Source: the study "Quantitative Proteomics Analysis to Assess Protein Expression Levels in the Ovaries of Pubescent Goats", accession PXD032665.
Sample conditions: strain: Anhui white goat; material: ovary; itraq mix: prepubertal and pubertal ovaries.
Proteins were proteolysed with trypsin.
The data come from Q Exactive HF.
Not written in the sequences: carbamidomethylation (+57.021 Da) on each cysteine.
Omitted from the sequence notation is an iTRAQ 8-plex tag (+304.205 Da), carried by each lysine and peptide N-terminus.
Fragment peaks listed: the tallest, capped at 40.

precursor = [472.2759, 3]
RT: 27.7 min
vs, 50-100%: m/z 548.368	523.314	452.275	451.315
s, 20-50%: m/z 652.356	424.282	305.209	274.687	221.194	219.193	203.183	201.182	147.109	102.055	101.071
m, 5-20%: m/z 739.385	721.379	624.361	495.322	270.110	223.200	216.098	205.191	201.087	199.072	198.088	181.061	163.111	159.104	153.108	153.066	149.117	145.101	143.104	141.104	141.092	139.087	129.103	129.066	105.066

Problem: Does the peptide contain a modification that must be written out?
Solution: Negative.

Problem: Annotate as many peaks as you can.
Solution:
451.315,y1 +K
548.368,y2 +P
274.687,y2++
452.275,b1 +F
523.314,b2 +A
652.356,b3 +E
739.385,b4 +S
721.379,b4-H2O
424.282,a1
495.322,a2
624.361,a3
201.087,internal-AE
216.098,internal-SQ
101.071,imm. Q
102.055,imm. E
305.209,intact tag

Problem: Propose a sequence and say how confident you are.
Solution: FAESQPK (very high)

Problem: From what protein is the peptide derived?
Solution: Speckle targeted PIP5K1A-regulated poly(A) polymerase (A0A8C2PE27), residues 1189 to 1195 (other genes whose proteins hold it: 5).

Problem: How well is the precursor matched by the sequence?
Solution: The computed m/z is 472.2765; the error is therefore -1.3 ppm.